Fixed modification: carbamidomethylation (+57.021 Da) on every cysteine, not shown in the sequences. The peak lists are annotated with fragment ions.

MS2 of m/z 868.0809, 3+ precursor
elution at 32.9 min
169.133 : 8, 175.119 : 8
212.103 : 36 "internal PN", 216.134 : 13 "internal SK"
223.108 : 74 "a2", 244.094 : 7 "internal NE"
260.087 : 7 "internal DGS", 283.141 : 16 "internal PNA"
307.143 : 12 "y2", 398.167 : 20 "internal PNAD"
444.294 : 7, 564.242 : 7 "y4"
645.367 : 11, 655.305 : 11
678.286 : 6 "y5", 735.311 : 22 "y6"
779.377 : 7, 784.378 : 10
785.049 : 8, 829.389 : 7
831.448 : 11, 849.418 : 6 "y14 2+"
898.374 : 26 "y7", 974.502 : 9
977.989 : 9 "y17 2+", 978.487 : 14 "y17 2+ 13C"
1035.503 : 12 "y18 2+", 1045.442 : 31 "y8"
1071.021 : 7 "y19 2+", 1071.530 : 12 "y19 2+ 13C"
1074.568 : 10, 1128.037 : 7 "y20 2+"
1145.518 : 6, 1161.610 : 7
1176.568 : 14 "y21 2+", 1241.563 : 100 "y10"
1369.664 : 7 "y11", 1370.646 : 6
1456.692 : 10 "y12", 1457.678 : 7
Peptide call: SYPNADGSLLQSKPVFYGNEQCK [0.99]
Monoisotopic mass: 2601.2170 Da | Precursor error: +1.5 ppm | Cleavages seen: 15 of 22 | Protein: Uncharacterized protein (Fjoh_2059, A5FI83) | Location: 2098-2120 | Species: Flavobacterium johnsoniae | Measured neutral mass: 2601.221 Da | Order not shown by the fragments: S1-Y2, G7-L9, L10-Q11, P14-V15, E20-Q21, C22-K23

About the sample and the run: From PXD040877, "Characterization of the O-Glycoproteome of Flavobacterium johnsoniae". Species sampled: Flavobacterium johnsoniae UW101. Sample details: strain: UW101; extract: SDS-PAGE gel bands, trypsin digest. Proteins were proteolysed with trypsin. The peptides were measured on Orbitrap Fusion Lumos.